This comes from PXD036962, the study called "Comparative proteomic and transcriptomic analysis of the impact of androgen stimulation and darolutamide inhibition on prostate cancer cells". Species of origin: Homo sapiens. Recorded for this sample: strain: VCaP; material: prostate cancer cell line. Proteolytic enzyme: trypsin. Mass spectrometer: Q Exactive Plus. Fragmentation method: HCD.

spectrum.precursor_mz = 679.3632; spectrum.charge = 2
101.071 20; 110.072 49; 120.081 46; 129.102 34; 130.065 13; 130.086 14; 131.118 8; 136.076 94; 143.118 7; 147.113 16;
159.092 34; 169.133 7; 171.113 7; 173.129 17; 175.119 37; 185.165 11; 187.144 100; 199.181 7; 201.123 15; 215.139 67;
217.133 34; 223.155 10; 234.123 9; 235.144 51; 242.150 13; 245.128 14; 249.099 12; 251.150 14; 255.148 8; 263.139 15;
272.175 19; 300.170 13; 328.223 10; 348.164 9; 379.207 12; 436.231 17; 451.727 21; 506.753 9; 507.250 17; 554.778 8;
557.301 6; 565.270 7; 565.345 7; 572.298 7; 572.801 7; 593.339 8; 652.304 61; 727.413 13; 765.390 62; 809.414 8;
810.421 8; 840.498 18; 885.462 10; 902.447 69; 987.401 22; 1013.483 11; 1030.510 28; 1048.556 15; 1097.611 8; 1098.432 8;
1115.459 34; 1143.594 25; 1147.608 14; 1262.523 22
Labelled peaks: 101.071 = Imm-Q, 110.072 = Imm-H, 159.092 = Imm-W, 173.129 = int. LS-CO, 175.119 = y1, 187.144 = a2, 201.123 = int. LS, 215.139 = b2, 223.155 = int. HL-CO, 242.150 = int. LQ, 251.150 = int. HL, 328.223 = b3, 348.164 = y2-NH3, 379.207 = int. LQH, 436.231 = y3, 451.727 = y7²⁺, 506.753 = y8-H2O²⁺, 565.270 = y4, 565.345 = a5, 572.298 = y9²⁺, 572.801 = y9²⁺ M+1, 593.339 = b5, 652.304 = y5, 765.390 = y6, 902.447 = y7, 1013.483 = y8-NH3, 1030.510 = y8, 1143.594 = y9
Plausible peptides: {"TILQHLSEAW(kyn)R": "90%"}
Formula: C60H96N18O18; Monoisotopic mass: 1356.7150 Da; Bond coverage: 8 of 10; Protein: Pre-mRNA-processing-splicing factor 8 (PRPF8, Q6P2Q9); Location: 708-718; Taxon: Homo sapiens; Measured neutral mass: 1356.712 Da; Stretches of unproven order: T1-I2, A9-W10